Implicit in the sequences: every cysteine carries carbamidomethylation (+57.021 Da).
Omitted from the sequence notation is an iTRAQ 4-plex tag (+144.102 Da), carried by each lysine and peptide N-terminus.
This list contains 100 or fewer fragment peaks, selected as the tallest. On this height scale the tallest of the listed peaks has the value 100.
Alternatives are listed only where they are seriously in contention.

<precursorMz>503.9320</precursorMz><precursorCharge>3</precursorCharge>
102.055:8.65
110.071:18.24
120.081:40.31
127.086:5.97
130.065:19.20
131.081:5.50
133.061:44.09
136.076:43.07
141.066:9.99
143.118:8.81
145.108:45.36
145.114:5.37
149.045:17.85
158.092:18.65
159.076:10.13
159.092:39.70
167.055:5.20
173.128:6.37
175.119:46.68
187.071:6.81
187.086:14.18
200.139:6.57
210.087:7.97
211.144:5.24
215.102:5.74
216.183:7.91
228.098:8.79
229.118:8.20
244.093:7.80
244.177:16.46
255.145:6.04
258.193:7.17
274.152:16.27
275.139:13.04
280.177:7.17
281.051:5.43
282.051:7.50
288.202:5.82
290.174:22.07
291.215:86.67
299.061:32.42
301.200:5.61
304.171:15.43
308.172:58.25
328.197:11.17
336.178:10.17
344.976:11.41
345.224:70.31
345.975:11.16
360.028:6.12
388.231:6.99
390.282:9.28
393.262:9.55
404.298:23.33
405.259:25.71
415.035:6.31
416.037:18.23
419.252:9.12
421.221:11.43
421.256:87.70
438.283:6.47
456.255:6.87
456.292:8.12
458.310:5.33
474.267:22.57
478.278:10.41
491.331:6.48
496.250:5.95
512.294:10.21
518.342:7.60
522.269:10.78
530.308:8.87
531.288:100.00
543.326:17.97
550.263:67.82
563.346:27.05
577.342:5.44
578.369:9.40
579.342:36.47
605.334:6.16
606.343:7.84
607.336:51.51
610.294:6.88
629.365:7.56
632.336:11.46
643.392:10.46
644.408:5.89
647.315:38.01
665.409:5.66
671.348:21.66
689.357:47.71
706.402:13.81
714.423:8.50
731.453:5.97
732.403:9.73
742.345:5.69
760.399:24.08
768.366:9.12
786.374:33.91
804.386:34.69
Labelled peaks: 102.055 -> imm(E); 131.081 -> int(GT-CO); 136.076 -> imm(Y); 141.066 -> int(GT-H2O); 145.108 -> intact tag; 158.092 -> y1-NH3+; 159.076 -> int(GT); 159.092 -> imm(W); 175.119 -> y1+; 187.071 -> int(GE); 215.102 -> int(VD); 244.093 -> int(GEG); 280.177 -> a1+; 288.202 -> y2+; 308.172 -> b1+; 328.197 -> y3-NH3+; 336.178 -> y7-H2O++; 345.224 -> y3+; 393.262 -> a2+; 421.256 -> b2+; 456.255 -> y4-H2O+; 474.267 -> y4+; 531.288 -> y5+; 579.342 -> a3+; 607.336 -> b3+; 632.336 -> y6+; 671.348 -> y7-H2O+; 689.357 -> y7+; 706.402 -> b4+; 786.374 -> y8-H2O+; 804.386 -> y8+
Hits:
1. YIWVDGTGEGLR | 99%
Theoretical neutral mass: 1508.7745 Da
Backbone bonds with an ion: 11 of 11
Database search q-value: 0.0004
From protein: Glutamine synthetase (Glul, P15105)
Protein positions: 30-41
Measured neutral mass: 1508.774 Da
Termini: one end was not made by the enzyme
Order not shown by the fragments: none

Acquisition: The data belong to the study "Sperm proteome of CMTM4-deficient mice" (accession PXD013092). The sample analysed here came from Mus musculus. Recorded for this sample: material: sperm; itraq mix: Cmtm4 knockout and wild type. The protease here was trypsin. The data come from Q Exactive.